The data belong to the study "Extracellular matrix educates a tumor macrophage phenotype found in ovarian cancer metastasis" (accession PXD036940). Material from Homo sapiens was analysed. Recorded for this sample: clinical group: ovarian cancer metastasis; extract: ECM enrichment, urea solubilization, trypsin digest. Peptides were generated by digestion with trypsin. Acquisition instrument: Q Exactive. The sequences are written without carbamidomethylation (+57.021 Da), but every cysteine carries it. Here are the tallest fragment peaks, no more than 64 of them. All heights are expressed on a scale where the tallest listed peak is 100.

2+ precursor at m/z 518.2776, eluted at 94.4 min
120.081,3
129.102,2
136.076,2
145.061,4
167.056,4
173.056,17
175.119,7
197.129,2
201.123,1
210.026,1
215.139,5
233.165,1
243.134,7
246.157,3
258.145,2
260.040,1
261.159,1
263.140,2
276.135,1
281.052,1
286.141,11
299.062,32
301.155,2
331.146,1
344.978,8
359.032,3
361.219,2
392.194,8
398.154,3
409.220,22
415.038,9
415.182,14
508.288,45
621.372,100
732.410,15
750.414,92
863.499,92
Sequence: [+43.0058]-ELELVYAR (prob. 0.90)
Chemical formula: C46H74N12O15
Theoretical neutral mass: 1034.5397 Da
Error: +1.0 ppm
Matched intensity: 85%
Bonds covered: 7 of 7
Residues the ladder does not order: none
Fragment assignments:
- y5, 621.372
- y7, 863.499
- y6, 750.414
- y4, 508.288
- y3, 409.220
- b1, 173.056
- y6-H2O, 732.410
- b3, 415.182
- b2, 286.141
- y3-NH3, 392.194
- y1, 175.119
- internal LE, 243.134
- internal LE-CO, 215.139
- a1, 145.061
- y2, 246.157
- imm(Y), 136.076
- internal VY, 263.140
- a2, 258.145